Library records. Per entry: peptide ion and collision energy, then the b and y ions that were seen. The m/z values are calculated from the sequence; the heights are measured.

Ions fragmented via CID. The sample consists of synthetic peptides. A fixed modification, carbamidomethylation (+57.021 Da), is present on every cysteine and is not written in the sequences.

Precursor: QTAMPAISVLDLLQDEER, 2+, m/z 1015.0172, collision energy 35
x=301.151 y=0.03 (b3)
x=304.162 y=0.03 (y2)
x=432.191 y=0.10 (b4)
x=433.204 y=0.09 (y3)
x=529.244 y=0.01 (b5)
x=548.231 y=0.16 (y4)
x=600.281 y=0.05 (b6)
x=615.322 y=0.02 (y10²⁺)
x=676.290 y=0.27 (y5)
x=713.365 y=0.10 (b7)
x=715.380 y=0.02 (y12²⁺)
x=789.374 y=0.33 (y6)
x=799.425 y=0.42 (y14²⁺)
x=864.945 y=0.19 (y15²⁺)
x=899.466 y=0.10 (b9)
x=900.464 y=0.07 (y16²⁺)
x=902.458 y=0.36 (y7)
x=950.988 y=0.20 (y17²⁺)
x=1017.485 y=0.02 (y8)
x=1127.577 y=0.08 (b11)
x=1130.569 y=0.49 (y9)
x=1229.637 y=0.23 (y10)
x=1240.661 y=0.07 (b12)
x=1316.669 y=0.94 (y11)
x=1353.745 y=0.09 (b13)
x=1429.753 y=0.18 (y12)
x=1481.803 y=0.05 (b14)
x=1500.790 y=0.06 (y13)
x=1596.830 y=0.03 (b15)
x=1597.843 y=1.00 (y14)
x=1725.873 y=0.02 (b16)
x=1728.884 y=0.09 (y15)
x=1799.921 y=0.04 (y16)
x=1854.915 y=0.06 (b17)
x=1900.969 y=0.01 (y17)

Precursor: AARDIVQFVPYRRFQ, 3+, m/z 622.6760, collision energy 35
x=264.150 y=0.02 (b5²⁺)
x=294.145 y=0.02 (y2)
x=299.183 y=0.16 (b3)
x=303.677 y=0.02 (y4²⁺)
x=313.685 y=0.04 (b6²⁺)
x=377.714 y=0.12 (b7²⁺)
x=385.209 y=0.04 (y5²⁺)
x=414.210 y=0.17 (b4)
x=433.735 y=0.21 (y6²⁺)
x=450.246 y=0.07 (y3)
x=451.248 y=0.15 (b8²⁺)
x=483.269 y=0.09 (y7²⁺)
x=527.294 y=0.14 (b5)
x=549.309 y=0.09 (b10²⁺)
x=606.347 y=0.23 (y4)
x=626.362 y=0.08 (b6)
x=670.367 y=0.43 (y10²⁺)
x=708.891 y=0.08 (b12²⁺)
x=726.909 y=0.82 (y11²⁺)
x=754.421 y=0.55 (b7)
x=769.410 y=0.04 (y5)
x=784.423 y=1.00 (y12²⁺)
x=786.942 y=0.07 (b13²⁺)
x=860.476 y=0.14 (b14²⁺)
x=862.473 y=0.04 (y13²⁺)
x=866.463 y=0.20 (y6)
x=901.489 y=0.47 (b8)
x=965.532 y=0.04 (y7)
x=1000.557 y=0.19 (b9)
x=1097.610 y=0.03 (b10)
x=1112.600 y=0.01 (y8)
x=1240.659 y=0.01 (y9)
x=1260.674 y=0.01 (b11)

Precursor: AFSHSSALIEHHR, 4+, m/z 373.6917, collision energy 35
x=156.593 y=0.01 (y2²⁺)
x=175.119 y=0.01 (y1)
x=193.431 y=0.01 (y4³⁺)
x=219.113 y=0.06 (b2)
x=222.106 y=0.01 (b4²⁺)
x=225.122 y=0.02 (y3²⁺)
x=231.126 y=0.01 (y5³⁺)
x=265.622 y=0.01 (b5²⁺)
x=268.821 y=0.01 (y6³⁺)
x=289.643 y=0.01 (y4²⁺)
x=306.145 y=0.01 (b3)
x=309.138 y=0.01 (b6²⁺)
x=312.178 y=0.01 (y2)
x=321.510 y=0.01 (y8³⁺)
x=344.656 y=0.01 (b7²⁺)
x=346.185 y=0.01 (y5²⁺)
x=350.521 y=0.01 (y9³⁺)
x=394.196 y=0.01 (b11³⁺)
x=401.198 y=0.01 (b8²⁺)
x=402.727 y=0.02 (y6²⁺)
x=425.218 y=1.00 (y11³⁺)
x=438.246 y=0.02 (y7²⁺)
x=439.883 y=0.01 (b12³⁺)
x=443.204 y=0.01 (b4)
x=449.237 y=0.01 (y3)
x=457.740 y=0.01 (b9²⁺)
x=474.241 y=0.37 (y12³⁺)
x=481.762 y=0.02 (y8²⁺)
x=522.261 y=0.01 (b10²⁺)
x=525.278 y=0.04 (y9²⁺)
x=530.236 y=0.01 (b5)
x=578.279 y=0.01 (y4)
x=590.791 y=0.01 (b11²⁺)
x=593.807 y=0.01 (y10²⁺)
x=617.268 y=0.01 (b6)
x=637.323 y=0.01 (y11²⁺)
x=688.305 y=0.01 (b7)
x=691.363 y=0.01 (y5)
x=801.389 y=0.01 (b8)
x=875.485 y=0.01 (y7)
x=962.517 y=0.01 (y8)
x=1043.516 y=0.01 (b10)

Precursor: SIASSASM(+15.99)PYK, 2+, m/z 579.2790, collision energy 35
x=201.123 y=0.30 (b2)
x=272.160 y=0.18 (b3)
x=310.176 y=0.01 (y2)
x=321.152 y=0.01 (y5²⁺)
x=359.193 y=0.10 (b4)
x=400.186 y=0.02 (y7²⁺)
x=407.229 y=0.49 (y3)
x=443.702 y=0.02 (y8²⁺)
x=446.225 y=0.05 (b5)
x=479.221 y=0.40 (y9²⁺)
x=517.262 y=0.12 (b6)
x=535.763 y=0.02 (y10²⁺)
x=554.264 y=0.14 (y4)
x=604.294 y=0.04 (b7)
x=641.296 y=0.43 (y5)
x=712.333 y=0.33 (y6)
x=751.329 y=0.18 (b8)
x=799.365 y=0.35 (y7)
x=848.382 y=0.01 (b9)
x=886.398 y=0.48 (y8)
x=957.435 y=1.00 (y9)
x=1011.445 y=0.16 (b10)

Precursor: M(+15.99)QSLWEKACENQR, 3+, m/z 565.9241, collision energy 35
x=175.119 y=0.03 (y1)
x=209.114 y=0.01 (y3²⁺)
x=273.635 y=0.01 (y4²⁺)
x=276.101 y=0.13 (b2)
x=303.178 y=0.02 (y2)
x=353.650 y=0.02 (y5²⁺)
x=363.133 y=0.04 (b3)
x=389.169 y=0.03 (y6²⁺)
x=417.220 y=0.06 (y3)
x=453.217 y=0.12 (y7²⁺)
x=460.221 y=0.03 (b7²⁺)
x=476.217 y=0.03 (b4)
x=495.739 y=0.03 (b8²⁺)
x=517.738 y=0.16 (y8²⁺)
x=546.263 y=0.11 (y4)
x=575.755 y=0.01 (b9²⁺)
x=610.777 y=0.37 (y9²⁺)
x=640.276 y=0.02 (b10²⁺)
x=662.297 y=0.02 (b5)
x=667.320 y=0.34 (y10²⁺)
x=697.297 y=0.01 (b11²⁺)
x=706.294 y=0.09 (y5)
x=710.836 y=1.00 (y11²⁺)
x=761.327 y=0.01 (b12²⁺)
x=774.865 y=0.07 (y12²⁺)
x=777.331 y=0.07 (y6)
x=791.339 y=0.03 (b6)
x=905.426 y=0.02 (y7)
x=919.434 y=0.02 (b7)
x=990.471 y=0.01 (b8)
x=1034.468 y=0.01 (y8)

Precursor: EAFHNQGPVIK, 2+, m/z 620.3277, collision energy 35
x=201.087 y=0.03 (b2)
x=257.173 y=0.03 (y5²⁺)
x=260.197 y=0.23 (y2)
x=300.132 y=0.01 (b5²⁺)
x=321.203 y=0.01 (y6²⁺)
x=348.155 y=0.01 (b3)
x=359.265 y=0.03 (y3)
x=364.162 y=0.01 (b6²⁺)
x=378.224 y=0.01 (y7²⁺)
x=441.199 y=0.02 (b8²⁺)
x=446.754 y=1.00 (y8²⁺)
x=456.318 y=0.22 (y4)
x=485.214 y=0.18 (b4)
x=490.733 y=0.05 (b9²⁺)
x=513.340 y=0.41 (y5)
x=520.288 y=0.94 (y9²⁺)
x=547.275 y=0.06 (b10²⁺)
x=555.806 y=0.31 (y10²⁺)
x=599.257 y=0.13 (b5)
x=641.398 y=0.20 (y6)
x=727.316 y=0.15 (b6)
x=755.441 y=0.99 (y7)
x=784.337 y=0.12 (b7)
x=881.390 y=0.01 (b8)
x=892.500 y=0.30 (y8)
x=980.458 y=0.27 (b9)
x=1039.568 y=0.05 (y9)
x=1093.542 y=0.27 (b10)
x=1110.605 y=0.01 (y10)

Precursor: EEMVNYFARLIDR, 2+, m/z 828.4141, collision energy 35
x=259.092 y=0.03 (b2)
x=290.146 y=0.02 (y2)
x=372.230 y=0.10 (y6²⁺)
x=390.133 y=0.03 (b3)
x=403.230 y=0.04 (y3)
x=445.764 y=0.01 (y7²⁺)
x=489.201 y=0.01 (b4)
x=516.314 y=0.09 (y4)
x=527.296 y=0.05 (y8²⁺)
x=584.317 y=0.02 (y9²⁺)
x=603.244 y=0.01 (b5)
x=627.303 y=0.01 (b10²⁺)
x=633.851 y=0.06 (y10²⁺)
x=672.415 y=0.01 (y5)
x=683.845 y=0.04 (b11²⁺)
x=699.372 y=1.00 (y11²⁺)
x=741.358 y=0.01 (b12²⁺)
x=743.452 y=0.02 (y6)
x=763.893 y=0.63 (y12²⁺)
x=766.308 y=0.03 (b6)
x=890.521 y=0.01 (y7)
x=913.376 y=0.01 (b7)
x=984.413 y=0.01 (b8)
x=1053.584 y=0.01 (y8)
x=1140.514 y=0.07 (b9)
x=1167.627 y=0.01 (y9)
x=1253.598 y=0.03 (b10)
x=1266.695 y=0.01 (y10)
x=1366.682 y=0.06 (b11)
x=1397.736 y=0.01 (y11)
x=1481.709 y=0.81 (b12)
x=1526.778 y=0.01 (y12)

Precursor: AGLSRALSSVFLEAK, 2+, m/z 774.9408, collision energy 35
x=218.150 y=0.02 (y2)
x=242.150 y=0.01 (b3)
x=329.182 y=0.15 (b4)
x=347.193 y=0.08 (y3)
x=378.722 y=0.01 (b8²⁺)
x=397.226 y=0.02 (y7²⁺)
x=422.238 y=0.01 (b9²⁺)
x=460.277 y=0.12 (y4)
x=471.772 y=0.02 (b10²⁺)
x=485.283 y=0.07 (b5)
x=497.284 y=0.01 (y9²⁺)
x=545.306 y=0.10 (b11²⁺)
x=556.320 y=0.06 (b6)
x=601.848 y=0.04 (b12²⁺)
x=607.345 y=0.23 (y5)
x=610.854 y=0.02 (y11²⁺)
x=654.370 y=0.05 (y12²⁺)
x=666.370 y=0.03 (b13²⁺)
x=669.404 y=0.18 (b7)
x=701.888 y=0.05 (b14²⁺)
x=706.413 y=0.06 (y6)
x=739.422 y=0.07 (y14²⁺)
x=756.436 y=0.25 (b8)
x=793.445 y=0.07 (y7)
x=843.468 y=0.12 (b9)
x=880.477 y=0.14 (y8)
x=942.537 y=0.66 (b10)
x=993.562 y=0.07 (y9)
x=1064.599 y=0.12 (y10)
x=1089.605 y=0.60 (b11)
x=1202.689 y=0.47 (b12)
x=1220.700 y=0.01 (y11)
x=1307.732 y=0.01 (y12)
x=1331.732 y=1.00 (b13)
x=1402.769 y=0.41 (b14)
x=1420.816 y=0.10 (y13)

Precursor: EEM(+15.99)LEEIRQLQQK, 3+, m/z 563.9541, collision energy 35
x=202.119 y=0.01 (y3²⁺)
x=259.092 y=0.02 (b2)
x=275.171 y=0.02 (y2)
x=322.690 y=0.01 (y5²⁺)
x=400.741 y=0.24 (y6²⁺)
x=403.230 y=0.09 (y3)
x=406.128 y=0.01 (b3)
x=457.283 y=0.34 (y7²⁺)
x=516.314 y=0.04 (y4)
x=519.212 y=0.03 (b4)
x=521.804 y=1.00 (y8²⁺)
x=523.745 y=0.05 (b8²⁺)
x=586.325 y=0.64 (y9²⁺)
x=642.867 y=0.76 (y10²⁺)
x=644.316 y=0.04 (b10²⁺)
x=644.373 y=0.04 (y5)
x=648.255 y=0.02 (b5)
x=708.345 y=0.02 (b11²⁺)
x=716.385 y=0.25 (y11²⁺)
x=772.375 y=0.03 (b12²⁺)
x=777.297 y=0.02 (b6)
x=780.906 y=0.03 (y12²⁺)
x=800.474 y=0.01 (y6)
x=890.381 y=0.01 (b7)
x=913.558 y=0.01 (y7)
x=1046.482 y=0.01 (b8)

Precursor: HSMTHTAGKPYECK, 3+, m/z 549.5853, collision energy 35
x=225.098 y=0.11 (b2)
x=229.097 y=0.01 (b4²⁺)
x=297.626 y=0.07 (b5²⁺)
x=307.143 y=0.53 (y2)
x=348.150 y=0.24 (b6²⁺)
x=348.655 y=0.24 (y5²⁺)
x=356.139 y=0.02 (b3)
x=383.669 y=0.10 (b7²⁺)
x=412.179 y=0.08 (b8²⁺)
x=412.702 y=0.08 (y6²⁺)
x=436.186 y=0.02 (y3)
x=441.213 y=0.04 (y7²⁺)
x=457.186 y=0.04 (b4)
x=476.227 y=0.62 (b9²⁺)
x=476.731 y=0.62 (y8²⁺)
x=524.753 y=0.02 (b10²⁺)
x=527.255 y=0.34 (y9²⁺)
x=594.245 y=0.11 (b5)
x=595.785 y=0.09 (y10²⁺)
x=599.249 y=0.04 (y4)
x=606.285 y=0.03 (b11²⁺)
x=646.309 y=0.11 (y11²⁺)
x=670.806 y=0.88 (b12²⁺)
x=695.293 y=0.05 (b6)
x=696.302 y=0.90 (y5)
x=711.829 y=0.47 (y12²⁺)
x=750.822 y=0.25 (b13²⁺)
x=755.345 y=1.00 (y13²⁺)
x=766.330 y=0.07 (b7)
x=823.352 y=0.06 (b8)
x=824.397 y=0.08 (y6)
x=881.419 y=0.21 (y7)
x=951.447 y=0.04 (b9)
x=952.456 y=0.12 (y8)
x=1048.499 y=0.01 (b10)
x=1053.503 y=0.04 (y9)
x=1190.562 y=0.01 (y10)
x=1340.605 y=0.01 (b12)

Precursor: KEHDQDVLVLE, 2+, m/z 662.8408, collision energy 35
x=258.145 y=0.01 (b2)
x=261.145 y=0.16 (y2)
x=360.213 y=0.02 (y3)
x=377.162 y=0.01 (b6²⁺)
x=395.204 y=0.01 (b3)
x=426.696 y=0.01 (b7²⁺)
x=473.297 y=0.02 (y4)
x=483.238 y=0.08 (b8²⁺)
x=510.231 y=0.03 (b4)
x=532.772 y=0.60 (b9²⁺)
x=534.272 y=0.01 (y9²⁺)
x=572.365 y=0.01 (y5)
x=589.314 y=1.00 (b10²⁺)
x=598.793 y=0.01 (y10²⁺)
x=638.289 y=0.01 (b5)
x=687.392 y=0.01 (y6)
x=753.316 y=0.02 (b6)
x=815.451 y=0.02 (y7)
x=852.385 y=0.06 (b7)
x=930.478 y=0.01 (y8)
x=965.469 y=0.13 (b8)
x=1064.537 y=0.39 (b9)
x=1067.537 y=0.01 (y9)
x=1177.621 y=0.02 (b10)
x=1196.579 y=0.01 (y10)

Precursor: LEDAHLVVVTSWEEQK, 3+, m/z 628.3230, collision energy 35
x=243.134 y=0.11 (b2)
x=275.171 y=0.06 (y2)
x=283.632 y=0.01 (b5²⁺)
x=340.174 y=0.03 (b6²⁺)
x=358.161 y=0.03 (b3)
x=360.172 y=0.06 (y5²⁺)
x=389.708 y=0.12 (b7²⁺)
x=404.214 y=0.40 (y3)
x=429.198 y=0.01 (b4)
x=439.243 y=0.22 (b8²⁺)
x=454.211 y=0.36 (y7²⁺)
x=488.777 y=0.66 (b9²⁺)
x=503.746 y=0.27 (y8²⁺)
x=533.257 y=0.67 (y4)
x=539.301 y=0.40 (b10²⁺)
x=553.280 y=0.18 (y9²⁺)
x=566.257 y=0.04 (b5)
x=582.817 y=0.50 (b11²⁺)
x=659.356 y=0.03 (y11²⁺)
x=679.341 y=0.06 (b6)
x=719.336 y=1.00 (y5)
x=740.378 y=0.38 (b13²⁺)
x=778.409 y=0.27 (b7)
x=806.368 y=0.98 (y6)
x=820.918 y=0.29 (y14²⁺)
x=877.478 y=0.70 (b8)
x=885.439 y=0.05 (y15²⁺)
x=907.416 y=0.93 (y7)
x=976.546 y=0.48 (b9)
x=1006.484 y=0.21 (y8)
x=1077.594 y=0.12 (b10)
x=1105.552 y=0.08 (y9)
x=1164.626 y=0.03 (b11)
x=1204.621 y=0.01 (y10)
x=1317.705 y=0.01 (y11)
x=1350.705 y=0.01 (b12)
x=1479.748 y=0.01 (b13)